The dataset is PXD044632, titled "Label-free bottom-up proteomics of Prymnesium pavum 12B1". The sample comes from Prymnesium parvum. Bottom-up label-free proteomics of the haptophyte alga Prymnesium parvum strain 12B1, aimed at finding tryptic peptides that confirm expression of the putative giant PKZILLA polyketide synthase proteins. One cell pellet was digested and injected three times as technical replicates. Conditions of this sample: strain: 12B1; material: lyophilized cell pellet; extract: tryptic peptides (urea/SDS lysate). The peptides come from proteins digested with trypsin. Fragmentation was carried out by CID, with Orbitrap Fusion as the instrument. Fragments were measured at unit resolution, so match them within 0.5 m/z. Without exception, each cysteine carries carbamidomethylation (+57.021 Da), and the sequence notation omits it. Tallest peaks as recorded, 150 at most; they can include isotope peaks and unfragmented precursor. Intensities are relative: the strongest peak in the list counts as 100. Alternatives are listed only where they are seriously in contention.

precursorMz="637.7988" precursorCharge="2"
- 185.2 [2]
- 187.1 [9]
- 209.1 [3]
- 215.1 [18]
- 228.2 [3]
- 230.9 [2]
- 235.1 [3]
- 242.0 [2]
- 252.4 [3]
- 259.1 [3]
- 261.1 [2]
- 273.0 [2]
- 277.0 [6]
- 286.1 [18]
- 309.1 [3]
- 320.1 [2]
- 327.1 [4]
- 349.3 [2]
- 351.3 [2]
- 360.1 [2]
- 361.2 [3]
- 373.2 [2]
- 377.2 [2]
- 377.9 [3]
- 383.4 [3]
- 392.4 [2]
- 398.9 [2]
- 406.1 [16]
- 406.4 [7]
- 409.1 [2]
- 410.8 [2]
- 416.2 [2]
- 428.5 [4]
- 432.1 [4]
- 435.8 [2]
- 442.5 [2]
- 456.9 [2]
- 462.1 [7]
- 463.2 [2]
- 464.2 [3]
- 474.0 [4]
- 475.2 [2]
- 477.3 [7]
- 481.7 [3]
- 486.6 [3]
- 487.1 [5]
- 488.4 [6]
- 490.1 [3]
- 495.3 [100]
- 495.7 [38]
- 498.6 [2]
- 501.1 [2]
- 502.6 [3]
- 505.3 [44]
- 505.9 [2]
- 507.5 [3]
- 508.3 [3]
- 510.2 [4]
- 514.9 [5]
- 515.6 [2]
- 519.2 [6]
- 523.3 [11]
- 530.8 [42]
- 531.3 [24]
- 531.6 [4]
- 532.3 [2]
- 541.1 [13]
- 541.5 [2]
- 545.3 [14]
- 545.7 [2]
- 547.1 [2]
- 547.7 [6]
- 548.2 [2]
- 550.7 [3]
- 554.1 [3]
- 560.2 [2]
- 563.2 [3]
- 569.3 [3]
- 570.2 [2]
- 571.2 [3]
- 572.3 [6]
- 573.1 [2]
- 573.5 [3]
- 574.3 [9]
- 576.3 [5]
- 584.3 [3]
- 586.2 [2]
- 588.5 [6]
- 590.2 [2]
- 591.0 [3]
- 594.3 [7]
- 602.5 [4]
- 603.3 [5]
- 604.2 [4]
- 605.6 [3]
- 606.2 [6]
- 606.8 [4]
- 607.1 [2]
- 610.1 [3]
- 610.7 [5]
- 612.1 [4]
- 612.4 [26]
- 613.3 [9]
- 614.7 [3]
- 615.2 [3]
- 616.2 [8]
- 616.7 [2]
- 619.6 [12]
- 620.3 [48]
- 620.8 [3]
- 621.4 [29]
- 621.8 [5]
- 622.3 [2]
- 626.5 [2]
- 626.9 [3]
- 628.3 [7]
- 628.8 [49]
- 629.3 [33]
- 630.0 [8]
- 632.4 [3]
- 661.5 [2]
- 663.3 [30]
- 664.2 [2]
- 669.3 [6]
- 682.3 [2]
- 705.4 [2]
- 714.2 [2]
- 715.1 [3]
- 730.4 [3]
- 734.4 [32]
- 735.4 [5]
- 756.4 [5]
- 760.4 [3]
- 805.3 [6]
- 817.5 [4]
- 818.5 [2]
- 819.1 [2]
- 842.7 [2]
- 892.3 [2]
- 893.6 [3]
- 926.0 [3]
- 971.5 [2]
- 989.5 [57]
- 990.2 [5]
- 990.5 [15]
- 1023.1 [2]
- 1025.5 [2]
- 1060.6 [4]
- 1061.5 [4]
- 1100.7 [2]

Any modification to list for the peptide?
None to report.

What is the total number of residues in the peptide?
14 residues.

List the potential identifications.
DVAPSAAGSGGTER, confident

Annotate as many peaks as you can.
y11++ 495.3, y11 989.5, p-H2O++ 628.8, y12++ 530.8, y8 734.4, y7 663.3, b7 612.4, b3 286.1, b2 215.1, b6 541.1, b6-H2O 523.3, b7 isotope 613.3, a2 187.1, y5 519.2, b8 669.3, y6 606.2, b9 756.4, y8 isotope 735.4, y12 1060.6, y7 isotope 664.2

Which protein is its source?
C2 NT-type domain-containing protein (AB1Y20_012436, A0AB34IHV8), residues 259 to 272.